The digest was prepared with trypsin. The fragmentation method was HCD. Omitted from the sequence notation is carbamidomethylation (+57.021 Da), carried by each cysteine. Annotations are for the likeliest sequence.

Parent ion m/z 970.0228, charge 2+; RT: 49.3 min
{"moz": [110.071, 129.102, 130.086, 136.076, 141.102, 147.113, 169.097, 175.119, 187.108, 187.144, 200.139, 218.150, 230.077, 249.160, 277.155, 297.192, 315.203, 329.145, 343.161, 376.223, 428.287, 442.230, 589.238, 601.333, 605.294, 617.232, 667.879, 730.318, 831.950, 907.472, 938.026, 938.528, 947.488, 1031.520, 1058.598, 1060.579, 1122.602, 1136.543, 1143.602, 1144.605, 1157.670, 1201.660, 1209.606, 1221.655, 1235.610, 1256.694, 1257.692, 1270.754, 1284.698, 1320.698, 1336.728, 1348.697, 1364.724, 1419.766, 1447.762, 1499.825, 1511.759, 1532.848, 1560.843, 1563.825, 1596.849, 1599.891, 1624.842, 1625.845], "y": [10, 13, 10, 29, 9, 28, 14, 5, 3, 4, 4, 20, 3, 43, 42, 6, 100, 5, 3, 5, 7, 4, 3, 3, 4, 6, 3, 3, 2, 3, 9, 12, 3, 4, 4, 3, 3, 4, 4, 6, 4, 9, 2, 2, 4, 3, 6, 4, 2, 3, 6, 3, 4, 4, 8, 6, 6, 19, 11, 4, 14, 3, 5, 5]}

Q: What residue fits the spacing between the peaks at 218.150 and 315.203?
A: Peak-to-peak difference 97.053; matches proline (P), residue mass 97.053.

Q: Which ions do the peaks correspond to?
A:
* 147.113 = y1
* 218.150 = y2
* 315.203 = y3
* 428.287 = y4
* 1122.602 = y9
* 667.879 = y11 2+
* 1563.825 = y13
* 831.950 = y14 2+
* 277.155 = b2
* 376.223 = b3
* 605.294 = b5
* 1201.660 = b10
* 601.333 = b10 2+
* 1364.724 = b11
* 1511.759 = b12
* 1624.842 = b13
* 129.102 = y1-H2O
* 130.086 = y1-NH3
* 200.139 = y2-H2O
* 297.192 = y3-H2O
* 1058.598 = y9-CH4SO
* 1157.670 = y10-CH4SO
* 1270.754 = y11-CH4SO
* 1499.825 = y13-CH4SO
* 1447.762 = b12-CH4SO
* 1560.843 = b13-CH4SO
* 249.160 = a2
* 1336.728 = a11
* 1596.849 = a13
* 938.026 = precursor-CH4SO 2+
* 141.102 = int(PA-CO)
* 169.097 = int(PA)
* 230.077 = int(ND)
* 329.145 = int(VND)
* 343.161 = int(NDL)
* 442.230 = int(LVND)
* 136.076 = imm(Y)
* 938.528 = precursor-CH4SO 2+ isotope
* 1625.845 = b13 isotope

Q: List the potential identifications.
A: YLVNDLVLRDYM[Oxidation]IPAK 99%